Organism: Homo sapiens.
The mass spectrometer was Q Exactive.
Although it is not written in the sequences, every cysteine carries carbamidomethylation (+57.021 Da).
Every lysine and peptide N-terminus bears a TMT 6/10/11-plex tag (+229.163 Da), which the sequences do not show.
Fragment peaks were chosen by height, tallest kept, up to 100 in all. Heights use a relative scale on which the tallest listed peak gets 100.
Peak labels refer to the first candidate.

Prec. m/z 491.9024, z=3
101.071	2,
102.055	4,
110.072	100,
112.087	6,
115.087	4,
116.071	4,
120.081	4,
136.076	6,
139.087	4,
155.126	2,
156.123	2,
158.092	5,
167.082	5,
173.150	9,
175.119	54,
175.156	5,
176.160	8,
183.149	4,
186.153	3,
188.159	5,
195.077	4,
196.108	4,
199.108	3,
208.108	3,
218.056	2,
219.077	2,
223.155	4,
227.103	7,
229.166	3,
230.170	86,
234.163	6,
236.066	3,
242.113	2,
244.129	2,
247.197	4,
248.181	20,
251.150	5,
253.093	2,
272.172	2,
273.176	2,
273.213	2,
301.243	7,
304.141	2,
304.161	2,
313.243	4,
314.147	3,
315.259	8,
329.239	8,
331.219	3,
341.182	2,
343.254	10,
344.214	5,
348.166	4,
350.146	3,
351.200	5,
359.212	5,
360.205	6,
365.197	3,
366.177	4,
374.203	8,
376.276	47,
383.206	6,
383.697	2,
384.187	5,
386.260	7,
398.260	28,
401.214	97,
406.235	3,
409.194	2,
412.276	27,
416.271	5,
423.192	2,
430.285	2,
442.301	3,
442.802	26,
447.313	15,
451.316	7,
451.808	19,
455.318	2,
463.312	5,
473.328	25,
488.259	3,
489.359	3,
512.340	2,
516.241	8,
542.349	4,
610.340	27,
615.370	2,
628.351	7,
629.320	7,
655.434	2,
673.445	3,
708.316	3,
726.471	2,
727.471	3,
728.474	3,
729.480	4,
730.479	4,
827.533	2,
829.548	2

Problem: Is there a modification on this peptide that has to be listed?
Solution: Yes: phosphorylation on S2.

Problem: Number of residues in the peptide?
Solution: A total of 10 residues.

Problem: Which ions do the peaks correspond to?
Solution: 175.119 -> y1, 304.161 -> y2, 401.214 -> y3, 516.241 -> y4, 629.320 -> y5, 383.697 -> y6^2, 329.239 -> b1, 708.316 -> b4, 423.192 -> b5^2, 158.092 -> y1-17, 383.206 -> y3-18, 384.187 -> y3-17, 398.260 -> b2-98, 610.340 -> b4-98, 374.203 -> b5-98^2, 488.259 -> b7-98^2, 301.243 -> a1, 199.108 -> int(PE-28), 223.155 -> int(HL-28), 227.103 -> int(PE), 251.150 -> int(HL), 253.093 -> int(DH), 350.146 -> int(PDH), 366.177 -> int(DHL), 102.055 -> immonium E, 110.072 -> immonium H, 112.087 -> immonium R-17, 230.170 -> intact tag

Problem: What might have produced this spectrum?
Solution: VS(ph)PDHLDPER (prob. 99%)

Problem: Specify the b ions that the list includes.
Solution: b1, b4 and b5.

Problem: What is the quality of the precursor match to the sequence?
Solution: m/z (calc) = 491.9027; error = -0.7 ppm.

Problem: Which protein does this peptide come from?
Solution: Zinc finger FYVE domain-containing protein 26 (ZFYVE26, Q68DK2), residues 296 to 305.